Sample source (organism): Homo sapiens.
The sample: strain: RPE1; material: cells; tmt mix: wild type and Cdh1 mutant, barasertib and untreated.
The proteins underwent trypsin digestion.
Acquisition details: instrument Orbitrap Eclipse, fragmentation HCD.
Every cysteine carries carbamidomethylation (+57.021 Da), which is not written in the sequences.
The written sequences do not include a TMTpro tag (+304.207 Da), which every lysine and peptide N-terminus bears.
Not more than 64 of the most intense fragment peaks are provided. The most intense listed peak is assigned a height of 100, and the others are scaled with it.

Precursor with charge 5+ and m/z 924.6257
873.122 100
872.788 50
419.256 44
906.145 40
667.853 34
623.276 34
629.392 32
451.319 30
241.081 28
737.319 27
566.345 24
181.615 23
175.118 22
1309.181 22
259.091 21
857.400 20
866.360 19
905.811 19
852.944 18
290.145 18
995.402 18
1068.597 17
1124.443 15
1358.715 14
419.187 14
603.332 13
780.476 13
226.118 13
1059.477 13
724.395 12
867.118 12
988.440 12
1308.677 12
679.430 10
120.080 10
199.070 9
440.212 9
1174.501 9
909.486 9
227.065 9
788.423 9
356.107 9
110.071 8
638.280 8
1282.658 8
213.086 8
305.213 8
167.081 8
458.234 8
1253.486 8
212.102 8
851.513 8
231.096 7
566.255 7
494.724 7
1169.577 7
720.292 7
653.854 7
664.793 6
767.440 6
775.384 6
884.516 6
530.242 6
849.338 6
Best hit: NPLPNIDHELQELLIDRGEDVPS(ph)EEEEEEENGFEDR, 99%
Modifications: phosphorylation on S23 | Molecular formula: C186[13C]7H298N49[15N]2O78P | Explained intensity: 69% | Bonds covered: 21 of 35 | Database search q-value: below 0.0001 | Source protein: RNA-binding protein NOB1 (NOB1, Q9ULX3) | Location: 162-197 | Protein's organism: Homo sapiens | Stretches of unproven order: P2-L3, P4-D7, L14-D20, P22-E26
Peaks accounted for:
y_1	175.118
y_2	290.145
y_3	419.187
y_4	566.255
y_5	623.276
y_6	737.319
y_7	866.360
y_8	995.402
y_9	1124.443
y_10	1253.486
b_1	419.256
b_3	629.392
b_7	1068.597
b_8^2+	603.332
b_9^2+	667.853
b_10^2+	724.395
b_11^2+	788.423
b_12^2+	852.944
b_13^2+	909.486
b_20^2+	1308.677
b_20^3+	872.788
b_21^3+	905.811
y_6-NH3	720.292
y_7-NH3	849.338
internal PN	212.102
internal EE-CO	231.096
internal EE-H2O	241.081
internal EE	259.091
internal PNID	440.212
Imm-H	110.071
Imm-F	120.080
tag ion	305.213
b_20^3+ 13C	873.122
b_21^3+ 13C	906.145
b_20^2+ 13C	1309.181